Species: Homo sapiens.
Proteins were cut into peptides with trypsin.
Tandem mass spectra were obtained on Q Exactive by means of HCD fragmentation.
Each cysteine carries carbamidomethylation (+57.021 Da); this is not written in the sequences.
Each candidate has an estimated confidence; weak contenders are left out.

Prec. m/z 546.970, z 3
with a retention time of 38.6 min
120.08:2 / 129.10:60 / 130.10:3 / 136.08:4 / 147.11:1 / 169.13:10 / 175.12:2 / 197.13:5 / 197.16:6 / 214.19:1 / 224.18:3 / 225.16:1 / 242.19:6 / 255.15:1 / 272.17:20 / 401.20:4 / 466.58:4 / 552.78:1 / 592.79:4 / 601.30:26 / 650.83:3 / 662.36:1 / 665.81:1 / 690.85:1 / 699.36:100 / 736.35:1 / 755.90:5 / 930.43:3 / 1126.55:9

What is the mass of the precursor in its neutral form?
It comes to 1637.888 Da, via (m/z − 1.00728) × 3.

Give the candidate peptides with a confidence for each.
KIPVPPRDFTSEPR (prob. 99%)

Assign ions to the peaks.
120.08 (imm. F); 169.13 (int(PV-CO)); 175.12 (y1); 197.13 (int(PV)); 214.19 (a2); 224.18 (b2-H2O); 225.16 (b2-NH3); 242.19 (b2); 255.15 (y2-NH3); 272.17 (y2); 466.58 (y12+++); 552.78 (y9++); 592.79 (y10-NH3++); 601.30 (y10++); 650.83 (y11++); 662.36 (int(PVPPRD)); 690.85 (y12-NH3++); 699.36 (y12++); 755.90 (y13++)